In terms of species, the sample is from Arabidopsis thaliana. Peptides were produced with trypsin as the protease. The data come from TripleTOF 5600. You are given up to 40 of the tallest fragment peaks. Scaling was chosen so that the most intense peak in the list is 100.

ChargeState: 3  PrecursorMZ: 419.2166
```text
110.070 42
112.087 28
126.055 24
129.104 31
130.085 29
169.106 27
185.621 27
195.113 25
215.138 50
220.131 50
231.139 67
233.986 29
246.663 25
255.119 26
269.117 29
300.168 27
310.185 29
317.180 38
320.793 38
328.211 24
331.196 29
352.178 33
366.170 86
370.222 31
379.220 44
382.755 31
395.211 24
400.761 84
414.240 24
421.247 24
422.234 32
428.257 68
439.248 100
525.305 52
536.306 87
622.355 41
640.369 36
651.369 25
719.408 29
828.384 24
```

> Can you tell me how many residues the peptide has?
Residues: 11.

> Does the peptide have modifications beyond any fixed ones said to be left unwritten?
Yes, as follows: phosphorylation on S4.

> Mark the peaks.
y3+ +PSK = 331.196 | y4+ +P = 428.257 | y5+ +P = 525.305 | y6+ +P = 622.355 | y7+ +P = 719.408 | b3++ +RGR = 185.621 | b4++ +S(+79.97) = 269.117 | b6++ +PP = 366.170 | b7+ +P = 828.384 | y1-NH3+ = 130.085 | b4-H3PO4+ = 439.248 | b4-H3PO4++ = 220.131 | b5-H3PO4+ = 536.306 | b6-H3PO4++ = 317.180 | b8-H3PO4++ = 414.240 | PP internal = 195.113 | immonium R-NH3 = 112.087

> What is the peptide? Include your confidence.
  RGRS(+79.97)PPPPPSK - firm

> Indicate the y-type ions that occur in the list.
y3, y4, y5, y6 and y7.

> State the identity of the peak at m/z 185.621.
The annotation at m/z 185.621 is b3++, which stands for the first 3 residues (RGR), charge 2+.

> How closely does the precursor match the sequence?
Referenced to the computed m/z of 419.2151, the error is +3.6 ppm.